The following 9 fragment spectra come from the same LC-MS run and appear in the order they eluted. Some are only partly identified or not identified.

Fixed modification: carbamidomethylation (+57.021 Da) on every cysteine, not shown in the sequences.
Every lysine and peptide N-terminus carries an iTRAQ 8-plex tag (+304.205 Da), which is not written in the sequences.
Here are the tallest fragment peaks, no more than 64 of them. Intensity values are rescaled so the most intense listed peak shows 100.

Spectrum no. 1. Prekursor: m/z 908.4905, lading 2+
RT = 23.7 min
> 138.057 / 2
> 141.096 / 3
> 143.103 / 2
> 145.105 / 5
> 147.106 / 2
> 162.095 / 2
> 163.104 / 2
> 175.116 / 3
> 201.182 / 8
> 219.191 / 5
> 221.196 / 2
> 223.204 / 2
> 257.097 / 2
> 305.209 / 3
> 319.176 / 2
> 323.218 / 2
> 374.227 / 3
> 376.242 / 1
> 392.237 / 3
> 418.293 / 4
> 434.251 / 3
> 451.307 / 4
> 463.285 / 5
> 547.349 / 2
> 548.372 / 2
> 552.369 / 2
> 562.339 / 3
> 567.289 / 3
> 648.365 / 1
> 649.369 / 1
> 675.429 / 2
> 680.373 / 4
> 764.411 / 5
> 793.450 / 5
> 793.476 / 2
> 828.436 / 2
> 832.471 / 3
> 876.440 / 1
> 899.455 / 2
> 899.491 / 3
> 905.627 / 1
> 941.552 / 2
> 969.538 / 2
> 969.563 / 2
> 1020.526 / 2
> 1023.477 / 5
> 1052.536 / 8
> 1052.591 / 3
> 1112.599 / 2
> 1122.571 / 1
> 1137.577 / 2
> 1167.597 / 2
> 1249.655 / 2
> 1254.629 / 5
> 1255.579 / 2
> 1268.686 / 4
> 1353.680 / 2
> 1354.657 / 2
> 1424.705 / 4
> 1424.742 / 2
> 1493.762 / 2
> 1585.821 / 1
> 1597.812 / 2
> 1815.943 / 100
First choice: IEGVEHYMTK at M+1
Assignment confidence: unlikely, 30%
Also possible: another sequence or form, likely, 70%
Fragment matches: y2 at 552.369, y6 at 1112.599, y8 at 1268.686, b1 at 418.293, b2 at 547.349, b5 at 832.471, b6 at 969.538, precursor-NH3++ at 899.491

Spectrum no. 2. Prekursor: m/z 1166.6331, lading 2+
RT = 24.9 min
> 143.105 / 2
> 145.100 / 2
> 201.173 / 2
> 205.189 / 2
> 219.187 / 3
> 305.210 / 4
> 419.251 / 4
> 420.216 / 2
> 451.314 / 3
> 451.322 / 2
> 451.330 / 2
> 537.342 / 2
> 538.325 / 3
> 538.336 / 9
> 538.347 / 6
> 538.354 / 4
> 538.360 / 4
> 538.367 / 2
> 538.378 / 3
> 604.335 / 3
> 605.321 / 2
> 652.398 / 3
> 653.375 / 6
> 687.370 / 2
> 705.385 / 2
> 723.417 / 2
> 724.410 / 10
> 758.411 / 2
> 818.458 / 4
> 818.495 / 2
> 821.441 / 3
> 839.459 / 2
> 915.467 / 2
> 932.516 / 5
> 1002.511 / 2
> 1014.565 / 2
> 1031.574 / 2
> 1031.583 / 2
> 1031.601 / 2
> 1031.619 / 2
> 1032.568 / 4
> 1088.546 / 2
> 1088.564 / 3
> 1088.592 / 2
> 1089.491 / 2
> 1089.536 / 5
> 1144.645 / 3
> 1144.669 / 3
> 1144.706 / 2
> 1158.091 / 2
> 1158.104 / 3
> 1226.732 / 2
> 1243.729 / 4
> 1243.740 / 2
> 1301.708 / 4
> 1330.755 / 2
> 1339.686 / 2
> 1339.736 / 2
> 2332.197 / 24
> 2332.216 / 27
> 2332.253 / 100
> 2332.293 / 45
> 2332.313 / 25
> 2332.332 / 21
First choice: NGQTLNVLVSYDAN[Deamidated]SK
Assignment confidence: confident, 98%
Also possible: n/a
Elemental formula: C87[13C]14H166N26[15N]2O34 | Bonds covered: 13 of 15
Fragment matches: y1 at 451.314, y2 at 538.347, y3 at 653.375, y4 at 724.410, y6 at 1002.511, y7 at 1089.536, y9 at 1301.708, b1 at 419.251, b3 at 604.335, b4 at 705.385, b5 at 818.458, b6 at 932.516, b7 at 1031.583, b8 at 1144.669, b9 at 1243.729, b10 at 1330.755, y5-H2O at 821.441, b4-H2O at 687.370, b6-NH3 at 915.467, b7-NH3 at 1014.565, precursor-NH3++ at 1158.104, precursor at 2332.253, whole tag at 305.210

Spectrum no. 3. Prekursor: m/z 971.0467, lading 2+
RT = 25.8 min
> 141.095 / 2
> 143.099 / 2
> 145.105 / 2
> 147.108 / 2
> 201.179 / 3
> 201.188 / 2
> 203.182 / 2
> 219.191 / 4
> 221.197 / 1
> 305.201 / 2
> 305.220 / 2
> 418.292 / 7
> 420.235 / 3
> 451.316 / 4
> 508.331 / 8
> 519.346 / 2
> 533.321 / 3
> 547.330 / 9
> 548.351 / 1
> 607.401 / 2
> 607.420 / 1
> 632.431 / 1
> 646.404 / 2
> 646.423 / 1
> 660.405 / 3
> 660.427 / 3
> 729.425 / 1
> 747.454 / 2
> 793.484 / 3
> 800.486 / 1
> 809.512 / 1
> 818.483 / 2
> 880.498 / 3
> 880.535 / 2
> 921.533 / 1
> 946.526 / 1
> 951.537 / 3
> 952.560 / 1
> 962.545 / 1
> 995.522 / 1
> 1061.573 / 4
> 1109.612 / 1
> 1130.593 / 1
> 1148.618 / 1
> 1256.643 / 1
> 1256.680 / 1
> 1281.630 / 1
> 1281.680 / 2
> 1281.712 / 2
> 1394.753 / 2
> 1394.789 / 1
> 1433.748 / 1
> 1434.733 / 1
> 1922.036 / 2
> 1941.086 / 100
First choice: IEISAQN[Deamidated]SWVGK
Assignment confidence: likely, 75%
Also possible: IEISAQ[Deamidated]NSWVGK, unlikely, 25%
Fragment matches (first sequence): y1 at 451.316, y2 at 508.331, y3 at 607.401, y4 at 793.484, y5 at 880.535, y9 at 1281.680, y10 at 1394.753, b1 at 418.292, b2 at 547.330, b3 at 660.427, b4 at 747.454, b5 at 818.483, b7 at 1061.573, b8 at 1148.618, b10 at 1433.748, b5-H2O at 800.486, b8-H2O at 1130.593, a2 at 519.346, a3 at 632.431, precursor-NH3++ at 962.545, precursor at 1941.086

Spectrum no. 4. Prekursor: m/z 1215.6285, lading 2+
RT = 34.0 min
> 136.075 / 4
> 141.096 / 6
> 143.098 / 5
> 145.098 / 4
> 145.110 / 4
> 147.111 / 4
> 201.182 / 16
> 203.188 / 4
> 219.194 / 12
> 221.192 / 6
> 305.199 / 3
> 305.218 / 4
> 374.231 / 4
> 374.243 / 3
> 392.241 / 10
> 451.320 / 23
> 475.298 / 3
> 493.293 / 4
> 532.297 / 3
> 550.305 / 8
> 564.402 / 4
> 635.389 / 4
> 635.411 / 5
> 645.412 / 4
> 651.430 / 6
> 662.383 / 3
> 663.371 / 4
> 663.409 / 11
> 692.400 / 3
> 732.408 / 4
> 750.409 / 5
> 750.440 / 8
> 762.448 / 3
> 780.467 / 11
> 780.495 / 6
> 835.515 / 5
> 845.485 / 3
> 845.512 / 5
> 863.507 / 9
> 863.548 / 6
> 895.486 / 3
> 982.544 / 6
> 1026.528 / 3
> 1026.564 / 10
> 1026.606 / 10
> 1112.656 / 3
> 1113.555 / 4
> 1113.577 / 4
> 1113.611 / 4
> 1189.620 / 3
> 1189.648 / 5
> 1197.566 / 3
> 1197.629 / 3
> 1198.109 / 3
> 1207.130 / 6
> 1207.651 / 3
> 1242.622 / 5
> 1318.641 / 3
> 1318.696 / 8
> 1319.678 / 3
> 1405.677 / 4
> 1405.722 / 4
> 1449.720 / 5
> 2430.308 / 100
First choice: STGISLYYEMTDEALK at M+1
Assignment confidence: confident, 99%
Also possible: n/a
Elemental formula: C94[13C]14H173N23[15N]2O35S | Bonds covered: 12 of 15
Fragment matches: y1 at 451.320, y2 at 564.402, b1 at 392.241, b2 at 493.293, b3 at 550.305, b4 at 663.409, b5 at 750.440, b6 at 863.507, b7 at 1026.564, b8 at 1189.648, b9 at 1318.696, b10 at 1449.720, b3-H2O at 532.297, b5-H2O at 732.408, b6-H2O at 845.512, a6 at 835.515, immonium Y at 136.075

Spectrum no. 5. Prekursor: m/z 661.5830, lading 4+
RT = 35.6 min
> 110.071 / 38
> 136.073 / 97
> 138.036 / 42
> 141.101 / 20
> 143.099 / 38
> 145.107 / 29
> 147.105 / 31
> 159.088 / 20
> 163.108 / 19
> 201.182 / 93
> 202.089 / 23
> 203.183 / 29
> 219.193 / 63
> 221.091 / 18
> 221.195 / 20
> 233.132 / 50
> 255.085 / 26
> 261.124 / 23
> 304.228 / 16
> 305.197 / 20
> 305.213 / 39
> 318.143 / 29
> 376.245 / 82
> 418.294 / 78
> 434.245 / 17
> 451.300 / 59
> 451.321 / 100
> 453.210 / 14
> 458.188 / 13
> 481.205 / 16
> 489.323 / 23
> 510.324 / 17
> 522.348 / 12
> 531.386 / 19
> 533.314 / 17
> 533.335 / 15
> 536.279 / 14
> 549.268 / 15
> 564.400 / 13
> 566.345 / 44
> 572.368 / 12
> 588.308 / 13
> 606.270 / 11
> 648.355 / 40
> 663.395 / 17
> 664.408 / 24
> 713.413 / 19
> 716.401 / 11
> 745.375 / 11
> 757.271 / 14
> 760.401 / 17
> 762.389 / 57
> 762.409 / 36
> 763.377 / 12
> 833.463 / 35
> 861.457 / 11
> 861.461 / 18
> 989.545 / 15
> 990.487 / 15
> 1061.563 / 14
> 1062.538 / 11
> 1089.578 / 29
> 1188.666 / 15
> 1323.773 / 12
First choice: IN[Deamidated]DNVEAPYGYM[Oxidation]ELFDK
Assignment confidence: probable, 95%
Also possible: n/a
Elemental formula: C105[13C]14H179N25[15N]2O38S | Bonds covered: 9 of 16
Fragment matches: y1 at 451.321, y2 at 566.345, y3 at 713.413, b1 at 418.294, b2 at 533.314, b3 at 648.355, b4 at 762.389, b5 at 861.461, b6 at 990.487, b4-NH3 at 745.375, a5 at 833.463, internal PYG at 318.143, internal DNVE at 458.188, internal PYGY at 481.205, immonium Y at 136.073, whole tag at 305.213

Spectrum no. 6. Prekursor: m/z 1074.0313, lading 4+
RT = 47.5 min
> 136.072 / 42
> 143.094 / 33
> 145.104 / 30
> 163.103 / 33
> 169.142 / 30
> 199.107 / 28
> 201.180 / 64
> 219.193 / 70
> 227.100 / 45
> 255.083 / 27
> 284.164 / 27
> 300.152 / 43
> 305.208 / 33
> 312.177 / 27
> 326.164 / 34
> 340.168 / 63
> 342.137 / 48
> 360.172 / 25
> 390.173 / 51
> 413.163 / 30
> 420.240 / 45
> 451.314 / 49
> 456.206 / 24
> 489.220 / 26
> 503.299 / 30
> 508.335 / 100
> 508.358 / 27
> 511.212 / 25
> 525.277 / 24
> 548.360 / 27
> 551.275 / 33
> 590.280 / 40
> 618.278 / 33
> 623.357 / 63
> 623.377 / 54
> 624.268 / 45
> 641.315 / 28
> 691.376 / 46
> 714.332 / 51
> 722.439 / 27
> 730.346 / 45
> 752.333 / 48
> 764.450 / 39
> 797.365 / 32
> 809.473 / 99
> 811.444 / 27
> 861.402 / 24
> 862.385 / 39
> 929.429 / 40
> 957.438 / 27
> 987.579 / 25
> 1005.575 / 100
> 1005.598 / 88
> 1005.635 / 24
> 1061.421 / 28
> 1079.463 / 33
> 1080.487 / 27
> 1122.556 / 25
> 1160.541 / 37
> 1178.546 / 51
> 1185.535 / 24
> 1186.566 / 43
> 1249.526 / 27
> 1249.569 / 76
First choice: DMYM[Oxidation]MSVAPEDAPNQPEYVEIGIESGLPVSVN[Deamidated]GK at M+1
Assignment confidence: likely, 75%
Also possible: DMYM[Oxidation]MSVAPEDAPN[Deamidated]QPEYVEIGIESGLPVSVN[Deamidated]GK, unlikely, 5%; another sequence or form, unlikely, 20%
Fragment matches (first sequence): y1 at 451.314, y2 at 508.335, y3 at 623.357, y4 at 722.439, y5 at 809.473, y7 at 1005.598, y7++ at 503.299, b1 at 420.240, b2 at 551.275, b3 at 714.332, b6 at 1079.463, b8 at 1249.569, y7-H2O at 987.579, b6-H2O at 1061.421, internal PEYVE at 618.278, internal PEDAPN at 624.268

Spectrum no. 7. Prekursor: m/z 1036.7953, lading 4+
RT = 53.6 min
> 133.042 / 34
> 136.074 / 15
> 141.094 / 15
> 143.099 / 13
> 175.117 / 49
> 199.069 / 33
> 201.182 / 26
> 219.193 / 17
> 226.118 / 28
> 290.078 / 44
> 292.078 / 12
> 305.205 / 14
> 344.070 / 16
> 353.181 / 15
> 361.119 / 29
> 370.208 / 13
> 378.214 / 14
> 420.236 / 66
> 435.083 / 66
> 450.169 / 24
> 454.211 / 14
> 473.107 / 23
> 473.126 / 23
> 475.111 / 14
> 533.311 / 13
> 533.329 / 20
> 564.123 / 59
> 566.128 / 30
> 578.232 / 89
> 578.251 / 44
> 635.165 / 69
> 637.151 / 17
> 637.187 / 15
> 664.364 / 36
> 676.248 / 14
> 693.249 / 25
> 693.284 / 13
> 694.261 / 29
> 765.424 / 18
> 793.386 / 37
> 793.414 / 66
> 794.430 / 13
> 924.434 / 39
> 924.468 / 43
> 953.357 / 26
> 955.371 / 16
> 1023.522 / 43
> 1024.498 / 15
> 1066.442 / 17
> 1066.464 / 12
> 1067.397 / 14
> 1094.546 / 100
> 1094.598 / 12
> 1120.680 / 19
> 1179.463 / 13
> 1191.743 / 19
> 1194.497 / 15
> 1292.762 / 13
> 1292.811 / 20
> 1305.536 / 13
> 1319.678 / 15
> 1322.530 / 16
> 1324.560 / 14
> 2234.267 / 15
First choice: DIMEMVAPAGPMYQAGTLSGNPLAMTAGIETLKR at M+1
Assignment confidence: probable, 85%
Also possible: another sequence or form, unlikely, 15%
Elemental formula: C166[13C]14H300N46[15N]2O54S4 | Bonds covered: 13 of 33 | From protein: glutamate-1-semialdehyde 2,1-aminomutase (Ahy_A03g016588, A0A445E3R9)
Fragment matches: y1 at 175.117, y7 at 1120.680, y8 at 1191.743, y9 at 1292.762, y19 at 2234.267, b1 at 420.236, b2 at 533.329, b3 at 664.364, b4 at 793.414, b5 at 924.434, b6 at 1023.522, b7 at 1094.546, b10 at 1319.678, internal PAG at 226.118, internal PAGPM at 454.211, immonium Y at 136.074

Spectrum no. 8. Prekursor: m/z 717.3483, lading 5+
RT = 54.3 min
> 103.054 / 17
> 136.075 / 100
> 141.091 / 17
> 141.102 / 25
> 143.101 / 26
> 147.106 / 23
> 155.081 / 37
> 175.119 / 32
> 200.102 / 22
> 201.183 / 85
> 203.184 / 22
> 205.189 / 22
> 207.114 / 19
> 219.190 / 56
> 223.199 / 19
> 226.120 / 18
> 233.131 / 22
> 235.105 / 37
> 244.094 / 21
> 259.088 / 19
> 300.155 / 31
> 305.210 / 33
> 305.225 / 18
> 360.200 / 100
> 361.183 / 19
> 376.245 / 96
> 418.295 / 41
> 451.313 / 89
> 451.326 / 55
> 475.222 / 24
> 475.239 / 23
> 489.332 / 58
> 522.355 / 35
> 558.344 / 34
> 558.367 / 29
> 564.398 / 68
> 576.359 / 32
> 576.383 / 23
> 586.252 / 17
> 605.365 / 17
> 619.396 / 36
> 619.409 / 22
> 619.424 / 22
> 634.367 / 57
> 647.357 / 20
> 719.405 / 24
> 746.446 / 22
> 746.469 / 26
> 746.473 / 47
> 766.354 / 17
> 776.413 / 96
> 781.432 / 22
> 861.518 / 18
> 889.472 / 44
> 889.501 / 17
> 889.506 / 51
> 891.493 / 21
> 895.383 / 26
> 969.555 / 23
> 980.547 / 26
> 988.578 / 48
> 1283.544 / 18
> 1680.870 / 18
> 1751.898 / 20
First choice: ALSLGASTVMMGSFLAGSNEAPGAYEYQN[Deamidated]GQR
Assignment confidence: probable, 85%
Also possible: another sequence or form, unlikely, 15%
Elemental formula: C147[13C]7H240N41[15N]O52S2 | Bonds covered: 10 of 31
Fragment matches: y1 at 175.119, y3 at 360.200, y4 at 475.222, y6 at 766.354, y7 at 895.383, y11 at 1283.544, b1 at 376.245, b2 at 489.332, b3 at 576.359, b5 at 746.473, y5-NH3 at 586.252, b3-H2O at 558.344, immonium Y at 136.075, whole tag at 305.210

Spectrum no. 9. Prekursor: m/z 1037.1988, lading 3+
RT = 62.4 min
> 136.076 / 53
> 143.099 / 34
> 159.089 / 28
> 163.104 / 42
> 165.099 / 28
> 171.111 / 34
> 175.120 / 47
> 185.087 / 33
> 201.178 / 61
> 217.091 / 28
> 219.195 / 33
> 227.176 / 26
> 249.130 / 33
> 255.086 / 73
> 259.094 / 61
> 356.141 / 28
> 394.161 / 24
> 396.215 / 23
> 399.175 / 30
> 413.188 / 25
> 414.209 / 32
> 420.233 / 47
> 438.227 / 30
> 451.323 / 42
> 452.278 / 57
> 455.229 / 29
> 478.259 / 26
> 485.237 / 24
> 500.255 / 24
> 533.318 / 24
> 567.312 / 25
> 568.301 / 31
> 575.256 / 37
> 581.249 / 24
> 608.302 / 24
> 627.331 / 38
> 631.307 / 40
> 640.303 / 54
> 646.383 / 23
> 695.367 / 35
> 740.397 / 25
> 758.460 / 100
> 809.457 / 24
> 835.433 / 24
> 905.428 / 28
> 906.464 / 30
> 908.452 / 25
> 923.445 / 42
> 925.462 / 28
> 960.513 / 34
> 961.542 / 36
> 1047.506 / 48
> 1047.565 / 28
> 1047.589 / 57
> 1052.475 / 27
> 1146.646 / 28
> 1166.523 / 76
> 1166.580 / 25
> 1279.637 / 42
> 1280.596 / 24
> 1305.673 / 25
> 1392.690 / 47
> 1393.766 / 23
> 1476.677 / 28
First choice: FDQNNENLIIQGDASVSSN[Deamidated]GALQLTR
Assignment confidence: likely, 75%
Also possible: FDQNNENLIIQGDASVSSNGALQLTR at M+1, unlikely, 10%
From protein: Agglutinin (DS421_19g665300, A0A6B9VCJ7)
Fragment matches (first sequence): y1 at 175.120, y7 at 758.460, y9 at 960.513, b1 at 452.278, b2 at 567.312, b3 at 695.367, b5 at 923.445, b6 at 1052.475, b7 at 1166.523, b8 at 1279.637, b9 at 1392.690, b5-H2O at 905.428

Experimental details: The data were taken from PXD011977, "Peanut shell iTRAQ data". Sample origin: Arachis hypogaea. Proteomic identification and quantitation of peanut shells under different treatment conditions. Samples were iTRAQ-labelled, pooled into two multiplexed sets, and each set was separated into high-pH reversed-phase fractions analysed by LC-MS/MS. iTRAQ-labelled peptides pooled, fractionated by high-pH (pH 9.8) reversed-phase HPLC on a Prominence system, fractions analysed on a TripleTOF 5600. Proteins were subjected to digestion with trypsin. Measured on TripleTOF 5600.